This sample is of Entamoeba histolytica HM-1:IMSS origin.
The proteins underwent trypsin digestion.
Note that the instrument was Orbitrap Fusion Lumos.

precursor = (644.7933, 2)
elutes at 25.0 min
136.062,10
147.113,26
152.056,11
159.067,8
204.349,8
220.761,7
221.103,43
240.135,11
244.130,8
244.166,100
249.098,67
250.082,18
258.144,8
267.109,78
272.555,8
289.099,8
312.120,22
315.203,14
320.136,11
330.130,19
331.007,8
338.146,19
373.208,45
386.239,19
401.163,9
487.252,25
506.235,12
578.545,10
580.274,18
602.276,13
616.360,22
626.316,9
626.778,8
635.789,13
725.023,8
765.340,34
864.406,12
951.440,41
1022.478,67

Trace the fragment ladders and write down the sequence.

Precursor m/z = 644.7933, charge = 2+, neutral mass = 1287.572 Da.

y ions read from the C-terminal end; the starting point is water plus a proton (19.018):
y1 147.113: +128.095 = K
y3 373.208: +226.095 = tentatively E + P, order unknown
y4 487.252: +114.044 = N
y5 602.276: +115.024 = D
y6 765.340: +163.064 = Y
y7 864.406: +99.066 = V
y8 951.440: +87.034 = S
y9 1022.478: +71.038 = A
From the last y ion to the intact peptide (MH+): 266.10 = tentatively E + H, order unknown

Series: b; read from: N-terminus; start: a proton (1.007):
b2 267.109: +266.102 = tentatively E + H, order unknown
b3 338.146: +71.037 = A

Combined: (266.102 Da)ASVYDN(226.095 Da)K. These steps give only the mass of each gap.

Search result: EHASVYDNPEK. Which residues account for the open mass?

The gap of 266.102 is EH, calculated 266.102.
The gap of 226.095 is PE, calculated 226.095.
The peptide's calculated mass is 1287.573 Da.

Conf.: 0.99
Labelled peaks: [(147.113, "y1"), (249.098, "b2-H2O"), (258.144, "y2-H2O"), (267.109, "b2"), (320.136, "b3-H2O"), (338.146, "b3"), (373.208, "y3"), (487.252, "y4"), (506.235, "b5-H2O"), (580.274, "y10++"), (602.276, "y5"), (635.789, "parent-H2O++"), (765.340, "y6"), (864.406, "y7"), (951.440, "y8"), (1022.478, "y9")]